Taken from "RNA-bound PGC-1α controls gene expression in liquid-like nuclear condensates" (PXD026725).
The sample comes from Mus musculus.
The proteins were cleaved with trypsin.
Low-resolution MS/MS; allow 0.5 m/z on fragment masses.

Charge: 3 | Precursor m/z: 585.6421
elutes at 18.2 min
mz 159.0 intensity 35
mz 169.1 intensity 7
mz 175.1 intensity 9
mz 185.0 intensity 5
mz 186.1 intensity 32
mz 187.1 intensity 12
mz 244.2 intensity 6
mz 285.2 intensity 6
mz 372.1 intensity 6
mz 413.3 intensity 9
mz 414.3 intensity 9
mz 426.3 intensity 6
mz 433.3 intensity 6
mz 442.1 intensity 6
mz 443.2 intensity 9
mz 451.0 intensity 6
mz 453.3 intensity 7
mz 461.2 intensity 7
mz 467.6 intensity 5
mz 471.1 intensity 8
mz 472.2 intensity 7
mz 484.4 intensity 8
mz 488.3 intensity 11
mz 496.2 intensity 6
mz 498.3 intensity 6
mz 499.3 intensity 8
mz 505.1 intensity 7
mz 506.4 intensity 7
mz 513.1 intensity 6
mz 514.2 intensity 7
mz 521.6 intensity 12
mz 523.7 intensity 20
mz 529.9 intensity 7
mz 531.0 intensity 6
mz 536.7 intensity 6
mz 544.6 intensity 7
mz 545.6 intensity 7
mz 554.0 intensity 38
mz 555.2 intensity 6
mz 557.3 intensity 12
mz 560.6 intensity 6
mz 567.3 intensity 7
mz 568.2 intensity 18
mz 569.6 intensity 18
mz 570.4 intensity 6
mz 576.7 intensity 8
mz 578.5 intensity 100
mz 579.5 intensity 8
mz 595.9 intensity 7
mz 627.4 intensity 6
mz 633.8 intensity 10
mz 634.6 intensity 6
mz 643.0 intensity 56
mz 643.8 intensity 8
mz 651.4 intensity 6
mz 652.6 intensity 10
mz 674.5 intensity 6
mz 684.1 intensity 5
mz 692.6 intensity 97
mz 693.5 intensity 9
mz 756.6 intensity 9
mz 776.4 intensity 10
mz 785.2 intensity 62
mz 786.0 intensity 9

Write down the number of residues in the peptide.
17 amino acid residues.

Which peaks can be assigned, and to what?
159.0 -> a2, 169.1 -> b2-H2O, 175.1 -> y1, 244.2 -> b3, 443.2 -> y8^2 or a5, 453.3 -> b5-H2O, 523.7 -> y15^3, 529.9 -> y10^2, 578.5 -> y11^2, 633.8 -> y12-H2O^2, 643.0 -> y12^2, 651.4 -> y6-H2O, 692.6 -> y13^2, 756.6 -> y7 or y14^2, 785.2 -> y15^2

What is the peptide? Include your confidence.
SVGKVEPSSQSPGRSPR (99%)

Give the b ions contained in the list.
b3.

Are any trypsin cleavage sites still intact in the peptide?
Missed cleavage count: 2; located after K4 and R14.

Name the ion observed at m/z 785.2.
The peak at m/z 785.2 is the ion y15^2, which here means the last 15 residues (GKVEPSSQSPGRSPR), charge 2+.

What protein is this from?
ELKS/Rab6-interacting/CAST family member 1 (Erc1, Q99MI1), residues 7 to 23.